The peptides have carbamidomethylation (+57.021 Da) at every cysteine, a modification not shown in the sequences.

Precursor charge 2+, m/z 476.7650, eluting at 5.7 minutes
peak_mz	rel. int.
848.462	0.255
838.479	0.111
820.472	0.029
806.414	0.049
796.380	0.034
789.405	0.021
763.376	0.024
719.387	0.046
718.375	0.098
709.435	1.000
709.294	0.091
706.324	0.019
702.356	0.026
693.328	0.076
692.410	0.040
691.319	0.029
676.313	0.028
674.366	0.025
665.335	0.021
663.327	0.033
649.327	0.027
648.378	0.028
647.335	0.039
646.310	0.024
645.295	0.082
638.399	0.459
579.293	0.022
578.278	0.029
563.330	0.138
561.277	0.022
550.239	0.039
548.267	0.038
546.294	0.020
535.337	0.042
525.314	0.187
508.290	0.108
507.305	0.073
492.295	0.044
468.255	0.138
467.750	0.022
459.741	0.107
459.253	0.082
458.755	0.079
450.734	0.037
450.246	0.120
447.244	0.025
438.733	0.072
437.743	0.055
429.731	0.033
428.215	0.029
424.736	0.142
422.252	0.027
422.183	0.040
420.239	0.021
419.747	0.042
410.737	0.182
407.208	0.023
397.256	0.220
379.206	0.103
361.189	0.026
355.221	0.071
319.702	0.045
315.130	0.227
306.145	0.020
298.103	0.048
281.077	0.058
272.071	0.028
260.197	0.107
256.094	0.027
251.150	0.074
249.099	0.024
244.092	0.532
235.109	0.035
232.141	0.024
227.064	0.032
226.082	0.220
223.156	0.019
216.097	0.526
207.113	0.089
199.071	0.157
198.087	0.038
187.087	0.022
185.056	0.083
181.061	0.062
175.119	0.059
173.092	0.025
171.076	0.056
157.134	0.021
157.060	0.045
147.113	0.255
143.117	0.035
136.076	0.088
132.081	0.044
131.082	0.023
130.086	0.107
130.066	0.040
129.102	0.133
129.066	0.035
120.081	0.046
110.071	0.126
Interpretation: NEALQHIK
P(correct): 99%
Alternatives: -
Molecular formula: C41H69N13O13 | Monoisotopic mass: 951.5138 Da | Precursor error: +1.7 ppm | Bonds covered: 7 of 7 | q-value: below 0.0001 | Measured neutral mass: 951.515 Da | Residues whose order the peaks leave open: none
Ion assignments: 110.071 = imm H, 129.102 = y1-H2O, 130.086 = y1-NH3, 147.113 = y1, 216.097 = a2, 223.156 = HI-CO internal, 226.082 = b2-H2O, 227.064 = b2-NH3, 244.092 = b2, 251.150 = HI internal, 260.197 = y2, 298.103 = b3-NH3, 315.130 = b3, 319.702 = y5++, 355.221 = y6++, 379.206 = LQH internal, 397.256 = y3, 410.737 = y7-H2O++, 428.215 = b4, 450.246 = ALQH internal, 468.255 = precursor-NH3++, 492.295 = LQHI internal, 507.305 = y4-H2O, 508.290 = y4-NH3, 525.314 = y4, 638.399 = y5, 665.335 = a6, 692.410 = y6-NH3, 693.328 = b6, 709.435 = y6, 806.414 = b7, 820.472 = y7-H2O, 838.479 = y7
Probable co-eluting peptide: AYAVSQADK, charge 2, m/z 476.74; its peaks: 235.109 = b2, 306.145 = b3, 548.267 = y5, 647.335 = y6, 718.375 = y7

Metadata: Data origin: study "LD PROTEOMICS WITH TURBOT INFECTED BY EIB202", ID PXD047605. This one is from Scophthalmus maximus. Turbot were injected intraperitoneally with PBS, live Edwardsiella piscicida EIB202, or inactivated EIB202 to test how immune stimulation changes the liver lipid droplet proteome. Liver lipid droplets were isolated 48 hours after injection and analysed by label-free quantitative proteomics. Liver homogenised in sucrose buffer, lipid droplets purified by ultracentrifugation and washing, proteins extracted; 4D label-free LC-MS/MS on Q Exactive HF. Recorded for this sample: material: liver lipid droplets; time: 48 hours post-injection; treatment: PBS injection (control). For digestion, trypsin was used. Setup: Q Exactive HF, HCD.